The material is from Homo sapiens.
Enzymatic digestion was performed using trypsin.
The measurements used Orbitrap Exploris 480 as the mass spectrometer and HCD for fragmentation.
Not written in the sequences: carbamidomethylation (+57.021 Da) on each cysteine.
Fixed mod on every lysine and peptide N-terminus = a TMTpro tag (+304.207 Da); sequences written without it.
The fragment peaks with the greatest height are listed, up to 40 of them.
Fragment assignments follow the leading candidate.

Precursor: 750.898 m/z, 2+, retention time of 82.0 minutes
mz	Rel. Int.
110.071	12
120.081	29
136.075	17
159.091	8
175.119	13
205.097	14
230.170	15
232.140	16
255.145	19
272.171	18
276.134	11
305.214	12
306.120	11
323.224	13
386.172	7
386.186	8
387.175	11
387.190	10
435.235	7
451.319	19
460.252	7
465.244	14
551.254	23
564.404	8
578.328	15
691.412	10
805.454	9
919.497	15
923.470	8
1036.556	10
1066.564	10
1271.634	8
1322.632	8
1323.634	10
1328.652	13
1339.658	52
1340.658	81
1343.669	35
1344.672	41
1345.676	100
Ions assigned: {"120.08": "imm(F)", "255.15": "y2-17", "272.17": "y2", "136.08": "imm(Y)", "919.50": "b5", "578.33": "b2", "465.24": "b1", "175.12": "y1", "305.21": "intact tag", "1066.56": "b6", "1036.56": "y8", "691.41": "b3", "805.45": "b4", "923.47": "y7", "435.24": "y3"}
Candidate: CLLNNFYPR
P(correct): 0.99
PTMs: only the fixed ones | Molecular formula: C62[13C]7H106N16[15N]2O17S | Theoretical neutral mass: 1499.7880 Da | Intensity explained: 28% | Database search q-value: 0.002 | Specificity: one end was not made by the enzyme